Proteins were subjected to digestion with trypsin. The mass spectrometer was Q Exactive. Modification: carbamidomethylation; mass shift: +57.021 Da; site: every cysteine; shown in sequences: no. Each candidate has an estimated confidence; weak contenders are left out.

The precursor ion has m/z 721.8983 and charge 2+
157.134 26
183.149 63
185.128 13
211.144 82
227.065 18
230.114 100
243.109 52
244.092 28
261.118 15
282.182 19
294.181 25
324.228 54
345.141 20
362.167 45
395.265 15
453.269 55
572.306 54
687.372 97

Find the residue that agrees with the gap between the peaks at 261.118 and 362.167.
Subtraction gives 101.049, which matches the residue mass of threonine (T) (101.048).

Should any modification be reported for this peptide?
No.

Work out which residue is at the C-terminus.
N, asparagine.

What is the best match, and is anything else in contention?
AIPLLEYAPITQN
Est. probability: 0.99

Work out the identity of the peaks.
687.372	internal PLLEYA
453.269	internal PLLE
324.228	internal IPL
572.306	y5
243.109	y2-H2O
362.167	y3
244.092	y2-NH3
157.134	a2
345.141	y3-NH3
282.182	b3
395.265	b4
261.118	y2
185.128	b2

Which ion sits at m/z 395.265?
m/z 395.265: b4, the first 4 residues (AIPL), charge 1+.

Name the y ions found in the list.
y2, y3 and y5.

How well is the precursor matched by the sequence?
Theoretical m/z = 721.8981, thus error = +0.3 ppm.

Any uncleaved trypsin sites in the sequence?
There are none.